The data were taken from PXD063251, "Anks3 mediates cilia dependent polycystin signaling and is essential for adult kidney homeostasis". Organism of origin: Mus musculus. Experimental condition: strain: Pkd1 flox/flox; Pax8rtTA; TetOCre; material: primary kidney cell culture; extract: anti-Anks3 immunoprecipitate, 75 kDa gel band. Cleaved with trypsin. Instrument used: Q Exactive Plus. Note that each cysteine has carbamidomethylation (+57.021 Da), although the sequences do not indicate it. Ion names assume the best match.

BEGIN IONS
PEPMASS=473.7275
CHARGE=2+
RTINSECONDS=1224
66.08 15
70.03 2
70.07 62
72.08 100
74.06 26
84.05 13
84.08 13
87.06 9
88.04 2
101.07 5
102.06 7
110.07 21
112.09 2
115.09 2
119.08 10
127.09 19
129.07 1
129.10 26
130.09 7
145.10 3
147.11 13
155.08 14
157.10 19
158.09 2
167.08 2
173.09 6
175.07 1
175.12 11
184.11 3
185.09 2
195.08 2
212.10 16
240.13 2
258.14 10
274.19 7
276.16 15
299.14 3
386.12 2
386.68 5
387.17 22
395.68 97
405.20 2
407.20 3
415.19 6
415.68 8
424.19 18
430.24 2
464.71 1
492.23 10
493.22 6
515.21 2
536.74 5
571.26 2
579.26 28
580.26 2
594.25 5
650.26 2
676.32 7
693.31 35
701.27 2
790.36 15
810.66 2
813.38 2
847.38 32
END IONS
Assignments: {"y1 +K": 147.11, "y2 +E": 276.16, "y3 +E": 405.20, "y4 +S": 492.23, "y5 +S": 579.26, "y6 +N": 693.31, "y7 +P": 790.36, "y7++": 395.68, "y8 +G": 847.38, "y8++": 424.19, "b2 +VG": 157.10, "y1-NH3": 130.09, "y2-H2O": 258.14, "y7-H2O++": 386.68, "y7-NH3++": 387.17, "y8-H2O++": 415.19, "y8-NH3++": 415.68, "a2": 129.10, "internal GP-CO": 127.09, "internal GP": 155.08, "internal SS": 175.07, "internal PN-CO": 184.11, "internal PN": 212.10, "internal PNS": 299.14, "internal PNSSE": 515.21, "Imm-P": 70.07, "Imm-V": 72.08, "Imm-E-H2O": 84.05, "Imm-K-NH3": 84.08, "Imm-N": 87.06, "Imm-E": 102.06}
Suggested sequence: VGPNSSEEK
Chance of being right: 0.99
PTMs: none
Molecular formula: C38H63N11O17
Calculated monoisotopic mass: 945.4403 Da
Mass error: +0.1 ppm
Intensity explained: 79%
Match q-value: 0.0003
From protein: Fragile X messenger ribonucleoprotein 1 (Fmr1, P35922)
Position in protein: 345-353
Taxon: Mus musculus
Neutral mass: 945.440 Da
Residues whose order the peaks leave open: none